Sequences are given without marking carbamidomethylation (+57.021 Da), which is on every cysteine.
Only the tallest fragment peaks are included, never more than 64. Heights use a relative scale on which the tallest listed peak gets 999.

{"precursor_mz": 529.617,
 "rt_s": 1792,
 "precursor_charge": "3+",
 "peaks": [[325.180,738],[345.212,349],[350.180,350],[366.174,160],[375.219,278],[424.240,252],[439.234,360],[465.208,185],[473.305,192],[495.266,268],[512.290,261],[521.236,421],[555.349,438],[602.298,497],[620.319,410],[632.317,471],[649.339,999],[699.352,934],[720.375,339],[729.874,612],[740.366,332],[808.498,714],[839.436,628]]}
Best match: KPTANHVVFW[Dioxidation]VEK (85%) or anything else (15%)
Mods: dioxidation on W10
Elemental formula: C74H111N19O20
Explained intensity: 49%
Observed mass: 1585.829 Da
Fragment assignments:
ion	m/z
b6^2	325.180
y3	375.219
b8^2	424.240
b5	512.290
PTANHV internal	620.319
b6-17	632.317
b6	649.339
y12^2	729.874
y5	740.366
y6	839.436

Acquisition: Sample species: Arabidopsis thaliana. Experimental condition: strain: Col-0; time: 2.5 weeks growth; medium: soil, 16 hour photoperiod. The proteins underwent trypsin digestion. Analysis was carried out on Q Exactive.